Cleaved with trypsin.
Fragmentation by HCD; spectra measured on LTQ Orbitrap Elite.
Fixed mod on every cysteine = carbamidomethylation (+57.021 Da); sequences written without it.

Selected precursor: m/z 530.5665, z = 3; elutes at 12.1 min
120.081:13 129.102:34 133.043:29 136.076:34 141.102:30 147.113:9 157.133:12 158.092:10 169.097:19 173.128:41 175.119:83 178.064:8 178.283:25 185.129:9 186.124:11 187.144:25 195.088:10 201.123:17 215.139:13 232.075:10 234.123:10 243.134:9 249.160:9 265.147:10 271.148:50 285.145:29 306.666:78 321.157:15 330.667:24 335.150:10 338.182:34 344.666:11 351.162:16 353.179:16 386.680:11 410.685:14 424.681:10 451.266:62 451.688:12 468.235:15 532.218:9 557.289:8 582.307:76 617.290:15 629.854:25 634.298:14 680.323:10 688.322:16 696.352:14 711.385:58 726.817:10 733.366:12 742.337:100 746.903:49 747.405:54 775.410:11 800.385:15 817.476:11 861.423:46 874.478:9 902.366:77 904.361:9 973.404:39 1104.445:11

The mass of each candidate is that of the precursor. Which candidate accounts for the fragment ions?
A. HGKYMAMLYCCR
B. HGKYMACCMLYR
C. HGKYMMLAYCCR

B, which is HGKYMACCMLYR.

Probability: 99%
Fragment assignments: imm. C(cam) at 133.043; imm. Y at 136.076; y1-NH3 at 158.092; y1 at 175.119; internal-GK at 186.124; b2 at 195.088; internal-AC at 232.075; y2-NH3 at 321.157; y2 at 338.182; b6(2+) at 344.666; b7(2+) at 424.681; y3 at 451.266; y6(2+) at 451.688; b4-H2O at 468.235; y4 at 582.307; b5 at 617.290; b6 at 688.322; y11(2+) at 726.817; y5 at 742.337; y6 at 902.366; y7 at 973.404; y8 at 1104.445